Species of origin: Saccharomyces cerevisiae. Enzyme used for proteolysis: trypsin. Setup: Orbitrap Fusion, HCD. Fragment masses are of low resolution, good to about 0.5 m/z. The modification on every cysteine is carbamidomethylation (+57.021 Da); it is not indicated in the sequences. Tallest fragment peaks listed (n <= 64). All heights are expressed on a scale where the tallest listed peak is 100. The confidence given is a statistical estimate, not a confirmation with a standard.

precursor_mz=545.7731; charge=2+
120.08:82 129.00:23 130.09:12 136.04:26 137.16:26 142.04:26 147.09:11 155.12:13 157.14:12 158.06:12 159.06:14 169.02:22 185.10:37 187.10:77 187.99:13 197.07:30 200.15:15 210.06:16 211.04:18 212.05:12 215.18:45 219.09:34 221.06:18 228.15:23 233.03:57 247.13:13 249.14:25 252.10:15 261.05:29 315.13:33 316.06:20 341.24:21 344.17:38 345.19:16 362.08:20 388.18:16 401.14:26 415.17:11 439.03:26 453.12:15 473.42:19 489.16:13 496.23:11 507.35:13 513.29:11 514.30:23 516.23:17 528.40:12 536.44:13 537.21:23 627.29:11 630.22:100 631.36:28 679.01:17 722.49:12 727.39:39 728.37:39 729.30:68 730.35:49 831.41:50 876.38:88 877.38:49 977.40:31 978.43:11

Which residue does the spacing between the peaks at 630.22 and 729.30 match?
Gap of 99.08 observed, consistent with residue mass 99.07 for valine (V).

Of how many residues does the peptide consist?
Peptide length = 9 residues.

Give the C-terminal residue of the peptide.
Residue: arginine (R).

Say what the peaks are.
mz,ion
120.08,imm F
185.10,y_1
187.10,a_2
197.07,b_2-H2O
215.18,b_2
344.17,b_3-H2O
362.08,b_3
401.14,y_3
489.16,y_8++
516.23,y_4
630.22,y_5
631.36,y_5 iso1
729.30,y_6
876.38,y_7
877.38,y_7 iso1
977.40,y_8
978.43,y_8 iso1

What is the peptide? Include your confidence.
#1 LTFVNDTDR[Label:13C(6)15N(4)], 99%

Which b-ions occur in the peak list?
b2 and b3.